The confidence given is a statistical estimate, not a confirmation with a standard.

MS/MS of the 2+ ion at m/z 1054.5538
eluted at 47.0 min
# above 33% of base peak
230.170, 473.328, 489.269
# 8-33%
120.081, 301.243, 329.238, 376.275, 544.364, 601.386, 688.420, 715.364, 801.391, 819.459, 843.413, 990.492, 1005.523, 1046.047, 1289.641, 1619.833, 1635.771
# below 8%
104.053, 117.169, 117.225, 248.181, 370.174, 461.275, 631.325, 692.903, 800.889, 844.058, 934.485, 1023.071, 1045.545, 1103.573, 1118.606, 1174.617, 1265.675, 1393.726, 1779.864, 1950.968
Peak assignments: 376.275 [y1+ +K[+229.1629]] | 473.328 [y2+ +P] | 544.364 [y3+ +A] | 601.386 [y4+ +G] | 688.420 [y5+ +S] | 819.459 [y6+ +M] | 934.485 [y7+ +D] | 1005.523 [y8+ +A] | 1118.606 [y9+ +L] | 1265.675 [y10+ +F] | 1393.726 [y12+ +GA] | 1619.833 [y14+ +PE] | 1779.864 [y15+ +C[+57.0215]] | 329.238 [b1+ +[+229.1629]-V] | 489.269 [b2+ +C[+57.0215]] | 715.364 [b4+ +PE] | 990.492 [b7+ +GAF] | 1103.573 [b8+ +L] | 1174.617 [b9+ +A] | 1289.641 [b10+ +D] | 1635.771 [b14+] | 301.243 [a1+] | 461.275 [a2+] | 1045.545 [prec-H2O++] | 104.053 [immonium M] | 120.081 [immonium F] | 230.170 [whole tag] | 1046.047 [prec-H2O++ iso1]
Match: [+229.1629]-VC[+57.0215]PEGAFLADMSGAPK[+229.1629] (confidence 0.99)
Modified residues: a TMT 6/10/11-plex tag on the N-terminus, carbamidomethylation on C2 and a TMT 6/10/11-plex tag on K16
Molecular formula: C87[13C]8H152N20[15N]2O27S2
Calculated monoisotopic mass: 2107.0848 Da
Share of listed intensity explained: 83%
Bonds covered: 13 of 15
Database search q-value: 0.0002
Measured neutral mass: 2107.093 Da
Order not shown by the fragments: P3-E4, G5-A6

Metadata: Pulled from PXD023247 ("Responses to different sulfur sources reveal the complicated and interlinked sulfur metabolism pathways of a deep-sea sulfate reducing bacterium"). The sample was taken from Oceanidesulfovibrio marinus. Sample conditions: run type: fraction series; strain: CS1; material: cells. The proteins had been digested by trypsin. Acquired on Q Exactive Plus with HCD.